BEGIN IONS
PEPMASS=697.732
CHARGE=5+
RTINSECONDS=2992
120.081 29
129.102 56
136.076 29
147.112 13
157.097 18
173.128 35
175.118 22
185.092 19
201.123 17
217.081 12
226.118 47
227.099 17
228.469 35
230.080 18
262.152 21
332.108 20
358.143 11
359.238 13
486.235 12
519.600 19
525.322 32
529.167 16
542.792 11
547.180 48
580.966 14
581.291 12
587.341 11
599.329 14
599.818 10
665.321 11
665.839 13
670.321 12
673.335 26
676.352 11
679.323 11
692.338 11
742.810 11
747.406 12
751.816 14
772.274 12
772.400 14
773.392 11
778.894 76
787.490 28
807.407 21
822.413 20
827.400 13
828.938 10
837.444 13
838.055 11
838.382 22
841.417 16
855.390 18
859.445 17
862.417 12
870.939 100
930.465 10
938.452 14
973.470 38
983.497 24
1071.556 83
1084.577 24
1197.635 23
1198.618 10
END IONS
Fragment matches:
- y1, 175.12
- y3, 359.24
- y5, 587.34
- y7, 837.44
- y9, 1071.56
- y11^2, 665.84
- y13^2, 778.89
- y13^3, 519.60
- y14^2, 822.41
- y15^2, 870.94
- y15^3, 580.97
- y17^2, 983.50
- y23^3, 838.06
- b6, 673.34
- b7, 772.40
- b8, 859.45
- b9, 973.47
- y15-NH3^2, 862.42
- b8-H2O, 841.42
- b15-NH3^2, 751.82
- internal PS-CO, 157.10
- internal PS, 185.09
- internal QP, 226.12
- internal PEM, 358.14
- internal PEMK, 486.24
- internal PGSCSD, 547.18
- internal PSPEMK, 670.32
- imm(Y), 136.08
- y23^3 isotope, 838.38
Call: KTQPSMVSNPGSCSDPQPSPEMKPHSYLDAIR
Probability: 0.90
Molecular formula: C147H234N42O50S3 | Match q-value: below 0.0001 | From protein: E3 ubiquitin-protein ligase makorin-2 (MKRN2, Q9H000) | Residues: 121-152 | Taxon: Homo sapiens | Residues the ladder does not order: K1-M6, P10-D15, P16-Q17, P20-E21, M22-K23, P24-H25, S26-Y27, L28-D29, A30-I31

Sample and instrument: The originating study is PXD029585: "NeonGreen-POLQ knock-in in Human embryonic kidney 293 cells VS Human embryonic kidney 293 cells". The sample was obtained from Homo sapiens. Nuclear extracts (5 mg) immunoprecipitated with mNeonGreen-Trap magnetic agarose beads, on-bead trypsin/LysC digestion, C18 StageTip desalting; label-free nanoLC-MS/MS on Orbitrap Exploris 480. Experimental condition: strain: HEK-293T; material: nuclear extract; extract: mNeonGreen-Trap immunoprecipitation. The protease used was trypsin. Spectra were acquired by HCD fragmentation; the instrument was Orbitrap Exploris 480.